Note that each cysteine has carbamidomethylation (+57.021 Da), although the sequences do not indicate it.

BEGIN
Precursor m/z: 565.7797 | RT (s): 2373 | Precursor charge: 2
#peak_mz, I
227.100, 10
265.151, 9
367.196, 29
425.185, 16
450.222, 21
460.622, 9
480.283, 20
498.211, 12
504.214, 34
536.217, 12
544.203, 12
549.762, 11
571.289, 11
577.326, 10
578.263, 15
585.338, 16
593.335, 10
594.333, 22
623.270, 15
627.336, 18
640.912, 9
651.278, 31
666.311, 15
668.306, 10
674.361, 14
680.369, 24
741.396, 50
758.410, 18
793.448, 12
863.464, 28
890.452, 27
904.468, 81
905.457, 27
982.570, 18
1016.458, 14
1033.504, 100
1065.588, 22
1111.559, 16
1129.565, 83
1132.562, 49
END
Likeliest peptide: PEYNFIGYK
Match confidence: near certain
Modified residues: none
Theoretical neutral mass: 1129.5444 Da
Error: +0.4 ppm
Matched intensity: 40%
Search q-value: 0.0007
Neutral mass: 1129.545 Da
Termini: one end was not made by the enzyme
Residues the ladder does not order: G7-K9
Ions assigned:
- y3, 367.196
- y4, 480.283
- y6, 741.396
- y7, 904.468
- y8, 1033.504
- b2, 227.100
- b4, 504.214
- b5, 651.278
- y8-NH3, 1016.458
- YNF internal, 425.185

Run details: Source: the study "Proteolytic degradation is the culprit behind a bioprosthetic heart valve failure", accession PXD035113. In terms of species, the sample is from Homo sapiens. The proteins were cleaved with trypsin. Acquired on maXis.